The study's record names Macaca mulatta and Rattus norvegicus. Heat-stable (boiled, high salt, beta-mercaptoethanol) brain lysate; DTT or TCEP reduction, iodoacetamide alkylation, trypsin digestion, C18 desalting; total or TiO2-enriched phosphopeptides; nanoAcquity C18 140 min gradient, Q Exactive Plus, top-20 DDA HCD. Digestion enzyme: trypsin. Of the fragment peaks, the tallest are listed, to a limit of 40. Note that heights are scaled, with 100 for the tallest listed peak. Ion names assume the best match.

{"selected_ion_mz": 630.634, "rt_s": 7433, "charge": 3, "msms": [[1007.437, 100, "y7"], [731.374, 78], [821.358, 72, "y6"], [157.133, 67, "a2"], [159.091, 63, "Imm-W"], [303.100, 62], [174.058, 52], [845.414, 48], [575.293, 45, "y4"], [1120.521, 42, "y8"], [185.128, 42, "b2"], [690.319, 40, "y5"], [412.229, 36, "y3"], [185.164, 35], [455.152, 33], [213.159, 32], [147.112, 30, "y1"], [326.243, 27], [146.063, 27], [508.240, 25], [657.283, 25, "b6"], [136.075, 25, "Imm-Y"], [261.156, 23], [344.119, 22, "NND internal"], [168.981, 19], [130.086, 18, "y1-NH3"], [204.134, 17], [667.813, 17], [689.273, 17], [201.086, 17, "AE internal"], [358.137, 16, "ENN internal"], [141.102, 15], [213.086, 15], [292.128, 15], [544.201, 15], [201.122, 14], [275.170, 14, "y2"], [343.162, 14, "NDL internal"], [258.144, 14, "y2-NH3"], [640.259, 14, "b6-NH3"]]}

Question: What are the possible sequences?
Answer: IAENNDLLWMDYHQK
Certainty: very high, 99%
Alternatives: nothing close

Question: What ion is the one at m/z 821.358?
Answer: mz=821.358; ion=y6; description=the last 6 residues (MDYHQK), charge 1+

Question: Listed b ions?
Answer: b2 and b6.